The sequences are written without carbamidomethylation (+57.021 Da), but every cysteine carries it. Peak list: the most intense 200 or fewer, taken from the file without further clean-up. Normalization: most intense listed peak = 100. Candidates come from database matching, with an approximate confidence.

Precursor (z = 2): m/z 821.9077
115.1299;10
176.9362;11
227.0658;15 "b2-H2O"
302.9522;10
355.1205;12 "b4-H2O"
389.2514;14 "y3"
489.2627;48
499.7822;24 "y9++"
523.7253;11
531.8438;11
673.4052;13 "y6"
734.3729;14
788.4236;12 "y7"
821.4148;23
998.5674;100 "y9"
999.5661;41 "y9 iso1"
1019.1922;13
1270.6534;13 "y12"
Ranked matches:
1) EDGASNAPLDNAVLTR 0.90
Elemental formula: C67H111N21O27; Matched intensity: 62%; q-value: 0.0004; Neutral mass: 1641.801 Da; Order taken from the database: E1-A4, S5-A7, P8-L9, N11-V13, L14-R16

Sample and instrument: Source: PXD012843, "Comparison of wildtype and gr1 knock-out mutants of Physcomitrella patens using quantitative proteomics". The specimen is from Physcomitrium patens. The sample: material: protonema; treatment: high light; time: 1 h; mixed genotypes: wild type background (plastid roGFP2 sensor line) and gr1 knockout. The proteins underwent trypsin digestion. Instrument: Q Exactive; fragmentation: HCD.